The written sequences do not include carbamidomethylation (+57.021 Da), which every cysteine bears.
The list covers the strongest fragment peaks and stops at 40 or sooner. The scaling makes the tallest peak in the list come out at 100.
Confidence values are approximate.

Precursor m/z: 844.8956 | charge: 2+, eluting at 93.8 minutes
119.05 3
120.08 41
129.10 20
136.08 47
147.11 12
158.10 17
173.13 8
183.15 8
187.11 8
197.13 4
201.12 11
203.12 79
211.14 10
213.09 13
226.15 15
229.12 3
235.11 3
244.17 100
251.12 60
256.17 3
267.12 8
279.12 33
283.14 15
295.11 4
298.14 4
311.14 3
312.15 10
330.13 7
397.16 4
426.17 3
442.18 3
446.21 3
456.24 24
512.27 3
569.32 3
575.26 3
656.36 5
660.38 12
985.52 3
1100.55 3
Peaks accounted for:
* 120.08 = immonium F
* 129.10 = y1-H2O
* 136.08 = immonium Y
* 147.11 = y1
* 173.13 = SL-CO internal
* 183.15 = LP-CO internal
* 201.12 = SL internal
* 211.14 = LP internal
* 213.09 = PD internal
* 226.15 = y2-H2O
* 244.17 = y2
* 251.12 = a2
* 267.12 = MY-CO internal
* 279.12 = b2
* 283.14 = YF-CO internal
* 295.11 = MY internal
* 311.14 = YF internal
* 426.17 = YFD internal
* 442.18 = b3
* 456.24 = y4
* 569.32 = y5
* 656.36 = y6
* 985.52 = y9
* 1100.55 = y10
ID: FMYFDSLESLPDPK
ID confidence: 0.99
Modifications: none | Formula: C79H113N15O24S | Mass error: -2.2 ppm | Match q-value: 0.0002 | Protein: Ubiquitin-activating enzyme E1 1 (UBA1, P22515)

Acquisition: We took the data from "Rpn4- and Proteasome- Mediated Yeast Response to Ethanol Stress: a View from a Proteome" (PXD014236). In terms of species, the sample is from Saccharomyces cerevisiae. Enzymatic digestion was performed using trypsin. Instrument: Q Exactive HF.